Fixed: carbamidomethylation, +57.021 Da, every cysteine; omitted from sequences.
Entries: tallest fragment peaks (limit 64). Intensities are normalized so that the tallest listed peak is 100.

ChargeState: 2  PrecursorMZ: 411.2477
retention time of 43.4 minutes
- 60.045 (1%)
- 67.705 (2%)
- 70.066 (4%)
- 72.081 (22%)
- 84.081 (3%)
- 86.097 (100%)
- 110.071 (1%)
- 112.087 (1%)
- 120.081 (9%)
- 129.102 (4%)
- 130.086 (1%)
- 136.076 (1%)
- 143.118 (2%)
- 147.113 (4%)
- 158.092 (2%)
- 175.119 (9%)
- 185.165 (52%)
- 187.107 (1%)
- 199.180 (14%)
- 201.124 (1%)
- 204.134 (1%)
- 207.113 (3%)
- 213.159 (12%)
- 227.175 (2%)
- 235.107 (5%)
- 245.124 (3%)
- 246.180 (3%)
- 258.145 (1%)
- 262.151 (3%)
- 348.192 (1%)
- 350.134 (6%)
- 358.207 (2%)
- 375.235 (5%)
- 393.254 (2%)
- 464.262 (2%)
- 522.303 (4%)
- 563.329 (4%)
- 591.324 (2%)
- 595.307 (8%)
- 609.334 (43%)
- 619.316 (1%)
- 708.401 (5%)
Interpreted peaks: [(60.05, "immonium S"), (72.08, "immonium V"), (86.10, "immonium L/I"), (112.09, "immonium R-NH3"), (120.08, "immonium F"), (158.09, "y1-NH3"), (175.12, "y1"), (185.17, "a2"), (187.11, "int. VS"), (201.12, "int. IS"), (207.11, "int. SF-CO"), (213.16, "b2"), (235.11, "int. SF"), (245.12, "y2-NH3"), (262.15, "y2"), (348.19, "int. SFI"), (358.21, "y3-NH3"), (375.24, "y3"), (522.30, "y4"), (591.32, "y5-H2O"), (609.33, "y5"), (708.40, "y6")]
Likeliest peptide: LVSFISR
Confidence in the match: 99%
Modified residues: none
Molecular formula: C38H64N10O10
Theoretical neutral mass: 820.4807 Da
Matched intensity: 81%
Bonds covered: 6 of 6
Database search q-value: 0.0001
Neutral mass: 820.481 Da
Order taken from the database: none

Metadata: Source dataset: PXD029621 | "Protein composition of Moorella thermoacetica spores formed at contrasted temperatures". Source organism: Moorella thermoacetica ATCC 39073. Recorded for this sample: strain: ATCC 39073; material: spores; treatment: sporulation at 55 °C; medium: meat liver agar; extract: total spore protein extract. Enzymatic digestion was performed using trypsin. Which instrument and fragmentation? Exactive Plus and HCD.